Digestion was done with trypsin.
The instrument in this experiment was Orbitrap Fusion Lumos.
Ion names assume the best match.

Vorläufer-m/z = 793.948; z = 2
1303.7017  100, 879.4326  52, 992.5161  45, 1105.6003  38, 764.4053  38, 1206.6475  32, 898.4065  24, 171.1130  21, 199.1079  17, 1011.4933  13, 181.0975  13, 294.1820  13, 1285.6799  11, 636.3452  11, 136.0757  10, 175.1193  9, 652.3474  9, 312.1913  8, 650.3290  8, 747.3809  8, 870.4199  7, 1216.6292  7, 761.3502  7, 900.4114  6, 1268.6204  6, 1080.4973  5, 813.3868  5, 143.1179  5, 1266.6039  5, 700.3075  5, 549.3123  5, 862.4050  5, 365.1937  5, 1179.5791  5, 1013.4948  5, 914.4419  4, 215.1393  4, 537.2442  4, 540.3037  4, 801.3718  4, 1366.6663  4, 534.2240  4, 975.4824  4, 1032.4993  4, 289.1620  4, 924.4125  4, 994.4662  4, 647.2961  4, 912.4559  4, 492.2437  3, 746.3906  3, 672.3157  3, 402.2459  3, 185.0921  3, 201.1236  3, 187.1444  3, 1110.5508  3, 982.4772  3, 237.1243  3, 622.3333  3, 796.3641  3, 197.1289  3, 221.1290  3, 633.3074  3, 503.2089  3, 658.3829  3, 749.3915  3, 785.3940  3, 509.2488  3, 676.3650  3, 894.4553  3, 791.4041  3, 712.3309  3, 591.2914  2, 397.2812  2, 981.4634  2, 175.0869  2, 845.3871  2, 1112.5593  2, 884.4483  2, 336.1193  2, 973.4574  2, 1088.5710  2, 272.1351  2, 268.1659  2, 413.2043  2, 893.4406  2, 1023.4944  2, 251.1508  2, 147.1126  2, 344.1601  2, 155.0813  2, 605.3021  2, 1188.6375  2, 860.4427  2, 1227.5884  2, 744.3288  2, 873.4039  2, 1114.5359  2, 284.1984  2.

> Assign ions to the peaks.
175.1193	y1 +R
289.1620	y2 +N
402.2459	y3 +I
549.3123	y4 +F
636.3452	y5 +S
764.4053	y6 +Q
879.4326	y7 +D
992.5161	y8 +L
1105.6003	y9 +L
1206.6475	y10 +T
1303.7017	y11 +P
652.3474	y11^2+
171.1130	b2 +GL
284.1984	b3 +I
272.1351	y2-NH3
746.3906	y6-H2O
747.3809	y6-NH3
862.4050	y7-NH3
975.4824	y8-NH3
1088.5710	y9-NH3
1188.6375	y10-H2O
1285.6799	y11-H2O
143.1179	a2
181.0975	internal-PT-H2O
187.1444	internal-TL-CO
197.1289	internal-TL-H2O
199.1079	internal-PT
215.1393	internal-TL
294.1820	internal-IPT-H2O
312.1913	internal-IPT
540.3037	internal-PTLLD

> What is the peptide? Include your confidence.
{"GLIPTLLDQSFINR": 0.99}

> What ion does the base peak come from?
The peak at m/z 1303.7017 comes from y11, that is, the last 11 residues (PTLLDQSFINR), charge 1+.

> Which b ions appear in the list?
b2 and b3.

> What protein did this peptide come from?
Serpin domain-containing protein (g.31304, A0A1B6FDQ0, Cuerna arida), residues 419 to 432 (not unique: other genes encoding it, 1).